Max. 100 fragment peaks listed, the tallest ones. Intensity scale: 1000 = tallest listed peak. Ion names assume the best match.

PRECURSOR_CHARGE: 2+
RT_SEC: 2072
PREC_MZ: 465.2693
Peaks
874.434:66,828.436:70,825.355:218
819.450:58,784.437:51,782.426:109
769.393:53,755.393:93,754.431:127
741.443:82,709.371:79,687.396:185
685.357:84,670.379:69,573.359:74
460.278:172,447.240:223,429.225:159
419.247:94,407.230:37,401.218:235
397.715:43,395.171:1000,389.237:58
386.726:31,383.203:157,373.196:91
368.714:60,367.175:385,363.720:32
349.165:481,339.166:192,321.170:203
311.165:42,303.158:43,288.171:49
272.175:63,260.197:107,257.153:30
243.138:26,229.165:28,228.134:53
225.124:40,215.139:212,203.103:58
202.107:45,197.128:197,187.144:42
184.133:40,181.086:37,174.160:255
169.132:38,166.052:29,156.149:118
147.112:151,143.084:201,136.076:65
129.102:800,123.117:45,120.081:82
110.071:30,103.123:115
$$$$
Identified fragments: 147.11 (y(1) +K); 260.20 (y(2) +L); 389.24 (y(3) +E); 460.28 (y(4) +A); 573.36 (y(5) +L); 687.40 (y(6) +N); 243.14 (b(2) +EL); 129.10 (y(1)-H2O); 670.38 (y(6)-NH3); 225.12 (b(2)-H2O); 339.17 (b(3)-H2O); 215.14 (a(2))
Putative peptide: ELNLAELK 0.99
Calculated monoisotopic mass: 928.5229 Da | Share of listed intensity explained: 26% | Backbone bonds with an ion: 6 of 7 | Measured neutral mass: 928.524 Da | Residues whose order the peaks leave open: E1-L2

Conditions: Digest: trypsin.